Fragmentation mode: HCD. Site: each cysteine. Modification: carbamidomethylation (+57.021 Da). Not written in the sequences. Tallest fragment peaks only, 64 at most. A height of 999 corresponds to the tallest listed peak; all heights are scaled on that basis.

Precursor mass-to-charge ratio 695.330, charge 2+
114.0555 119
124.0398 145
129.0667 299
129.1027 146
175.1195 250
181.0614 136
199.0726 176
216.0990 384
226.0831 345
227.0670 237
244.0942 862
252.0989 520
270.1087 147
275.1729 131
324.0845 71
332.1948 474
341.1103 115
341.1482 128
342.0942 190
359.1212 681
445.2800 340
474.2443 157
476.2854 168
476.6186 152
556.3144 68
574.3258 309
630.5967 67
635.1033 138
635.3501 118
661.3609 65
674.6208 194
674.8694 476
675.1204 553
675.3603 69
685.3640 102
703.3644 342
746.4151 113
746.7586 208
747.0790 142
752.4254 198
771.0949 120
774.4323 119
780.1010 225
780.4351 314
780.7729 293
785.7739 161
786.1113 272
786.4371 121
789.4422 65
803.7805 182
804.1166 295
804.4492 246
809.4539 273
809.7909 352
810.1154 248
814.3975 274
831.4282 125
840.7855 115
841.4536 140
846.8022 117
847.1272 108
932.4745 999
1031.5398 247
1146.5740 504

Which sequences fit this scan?
#1 NEDVTQEELGGAK, 99%

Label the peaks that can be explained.
129.0667 -> internal GA; 129.1027 -> y1-H2O; 216.0990 -> a2; 226.0831 -> b2-H2O; 227.0670 -> b2-NH3; 244.0942 -> b2; 275.1729 -> y3; 332.1948 -> y4; 341.1103 -> b3-H2O; 342.0942 -> b3-NH3; 359.1212 -> b3; 445.2800 -> y5; 556.3144 -> y6-H2O; 574.3258 -> y6; 685.3640 -> y7-H2O; 703.3644 -> y7; 814.3975 -> y8-NH3; 831.4282 -> y8; 932.4745 -> y9; 1031.5398 -> y10; 1146.5740 -> y11

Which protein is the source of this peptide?
Propionyl-CoA carboxylase beta chain, mitochondrial (PCCB, P05166), residues 236 to 248.